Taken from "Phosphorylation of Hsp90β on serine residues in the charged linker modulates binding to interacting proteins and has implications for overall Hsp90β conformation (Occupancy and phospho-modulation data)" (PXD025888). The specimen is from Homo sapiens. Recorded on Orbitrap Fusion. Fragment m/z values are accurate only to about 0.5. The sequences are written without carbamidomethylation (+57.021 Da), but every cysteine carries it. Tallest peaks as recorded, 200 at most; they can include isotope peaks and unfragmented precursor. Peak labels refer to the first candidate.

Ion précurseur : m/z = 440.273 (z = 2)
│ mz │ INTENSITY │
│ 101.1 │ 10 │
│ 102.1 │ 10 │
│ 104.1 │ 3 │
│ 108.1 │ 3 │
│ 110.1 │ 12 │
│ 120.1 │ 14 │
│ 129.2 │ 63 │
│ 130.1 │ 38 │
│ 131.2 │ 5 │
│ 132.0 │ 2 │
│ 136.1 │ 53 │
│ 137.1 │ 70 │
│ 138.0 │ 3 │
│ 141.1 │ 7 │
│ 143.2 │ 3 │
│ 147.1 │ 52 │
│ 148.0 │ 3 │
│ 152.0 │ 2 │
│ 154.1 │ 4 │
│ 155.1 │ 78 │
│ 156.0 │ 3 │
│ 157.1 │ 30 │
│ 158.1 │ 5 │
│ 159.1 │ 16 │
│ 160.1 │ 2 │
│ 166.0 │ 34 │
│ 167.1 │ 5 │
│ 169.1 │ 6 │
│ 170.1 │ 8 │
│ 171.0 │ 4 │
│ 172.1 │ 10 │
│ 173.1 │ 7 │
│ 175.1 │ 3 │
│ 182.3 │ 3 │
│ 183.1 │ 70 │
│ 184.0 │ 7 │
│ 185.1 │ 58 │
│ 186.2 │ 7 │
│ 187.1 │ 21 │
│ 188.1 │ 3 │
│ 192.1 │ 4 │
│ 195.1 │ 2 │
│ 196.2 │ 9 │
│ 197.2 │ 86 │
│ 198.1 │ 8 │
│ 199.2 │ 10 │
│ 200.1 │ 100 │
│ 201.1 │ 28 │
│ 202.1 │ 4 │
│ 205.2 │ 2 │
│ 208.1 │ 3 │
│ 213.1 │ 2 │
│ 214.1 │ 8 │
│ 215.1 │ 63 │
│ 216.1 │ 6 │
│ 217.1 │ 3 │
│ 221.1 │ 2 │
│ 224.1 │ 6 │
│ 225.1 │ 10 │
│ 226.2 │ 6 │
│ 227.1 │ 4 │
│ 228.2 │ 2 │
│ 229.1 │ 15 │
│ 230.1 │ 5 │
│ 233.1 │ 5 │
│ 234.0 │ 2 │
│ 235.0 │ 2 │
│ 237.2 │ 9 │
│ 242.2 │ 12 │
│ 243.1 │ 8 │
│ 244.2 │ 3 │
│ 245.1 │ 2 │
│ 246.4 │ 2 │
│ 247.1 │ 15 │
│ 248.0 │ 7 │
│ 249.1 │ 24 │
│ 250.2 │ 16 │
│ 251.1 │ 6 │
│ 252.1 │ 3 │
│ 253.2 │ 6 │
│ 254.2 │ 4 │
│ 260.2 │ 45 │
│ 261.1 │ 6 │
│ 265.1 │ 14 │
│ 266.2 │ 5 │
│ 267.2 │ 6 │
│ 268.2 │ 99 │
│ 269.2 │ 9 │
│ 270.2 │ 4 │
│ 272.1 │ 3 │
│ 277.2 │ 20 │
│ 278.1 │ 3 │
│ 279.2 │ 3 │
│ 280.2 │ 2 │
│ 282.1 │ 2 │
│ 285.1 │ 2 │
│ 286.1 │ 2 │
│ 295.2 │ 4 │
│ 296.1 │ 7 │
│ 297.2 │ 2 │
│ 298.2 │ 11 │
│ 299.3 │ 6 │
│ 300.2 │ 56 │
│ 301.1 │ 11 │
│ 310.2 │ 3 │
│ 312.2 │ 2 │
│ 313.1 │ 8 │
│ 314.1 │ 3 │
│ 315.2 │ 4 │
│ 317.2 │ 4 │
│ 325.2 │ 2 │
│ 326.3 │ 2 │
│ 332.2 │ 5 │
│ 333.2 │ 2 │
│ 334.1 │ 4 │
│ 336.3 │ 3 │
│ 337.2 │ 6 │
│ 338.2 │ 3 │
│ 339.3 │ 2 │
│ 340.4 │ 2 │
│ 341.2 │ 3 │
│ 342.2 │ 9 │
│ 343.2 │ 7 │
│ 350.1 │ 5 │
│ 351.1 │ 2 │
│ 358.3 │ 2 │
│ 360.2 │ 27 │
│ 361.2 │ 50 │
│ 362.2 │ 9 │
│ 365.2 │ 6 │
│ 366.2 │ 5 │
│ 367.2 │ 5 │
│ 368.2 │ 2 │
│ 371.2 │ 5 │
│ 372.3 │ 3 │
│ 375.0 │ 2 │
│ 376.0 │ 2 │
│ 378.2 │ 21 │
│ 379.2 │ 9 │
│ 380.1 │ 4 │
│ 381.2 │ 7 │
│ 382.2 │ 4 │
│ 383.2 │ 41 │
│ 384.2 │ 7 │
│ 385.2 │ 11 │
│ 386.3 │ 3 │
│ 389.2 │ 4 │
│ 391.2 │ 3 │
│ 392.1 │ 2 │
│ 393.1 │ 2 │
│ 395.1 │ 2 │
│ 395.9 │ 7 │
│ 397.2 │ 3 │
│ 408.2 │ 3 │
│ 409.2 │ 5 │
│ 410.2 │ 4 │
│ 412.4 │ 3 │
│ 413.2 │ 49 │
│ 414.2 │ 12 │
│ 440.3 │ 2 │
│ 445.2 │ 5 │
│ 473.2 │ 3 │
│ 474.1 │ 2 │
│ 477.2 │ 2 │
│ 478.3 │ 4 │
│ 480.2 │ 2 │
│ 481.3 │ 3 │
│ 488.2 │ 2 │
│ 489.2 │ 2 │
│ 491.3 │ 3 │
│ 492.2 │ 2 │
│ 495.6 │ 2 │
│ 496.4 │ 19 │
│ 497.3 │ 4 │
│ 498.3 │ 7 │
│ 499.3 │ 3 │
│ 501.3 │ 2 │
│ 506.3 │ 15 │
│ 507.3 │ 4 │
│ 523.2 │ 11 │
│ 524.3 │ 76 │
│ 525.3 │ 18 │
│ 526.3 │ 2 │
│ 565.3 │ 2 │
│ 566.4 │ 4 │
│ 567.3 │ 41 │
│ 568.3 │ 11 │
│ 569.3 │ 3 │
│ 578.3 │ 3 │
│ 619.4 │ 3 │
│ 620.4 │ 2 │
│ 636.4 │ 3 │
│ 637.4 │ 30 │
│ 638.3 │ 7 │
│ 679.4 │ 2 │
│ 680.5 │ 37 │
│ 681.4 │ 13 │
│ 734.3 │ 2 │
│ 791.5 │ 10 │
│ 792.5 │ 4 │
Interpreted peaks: 155.1 -> y1; 268.2 -> y2; 383.2 -> y3; 496.4 -> y4; 567.3 -> y5; 680.5 -> y6; 200.1 -> b2; 313.1 -> b3; 137.1 -> y1-H2O; 791.5 -> y7-NH3; 183.1 -> b2-NH3; 295.2 -> b3-H2O; 296.1 -> b3-NH3; 367.2 -> b4-NH3; 172.1 -> a2; 568.3 -> y5 13C; 681.4 -> y6 13C; 792.5 -> y7-NH3 13C
Candidate: AQIAIDIK[+8.0142] - 99%
PTMs: a heavy SILAC label on K8
Molecular formula: C33[13C]6H70N8[15N]2O12
Intensity explained: 27%
Protein's organism: Homo sapiens
Precursor neutral mass: 878.531 Da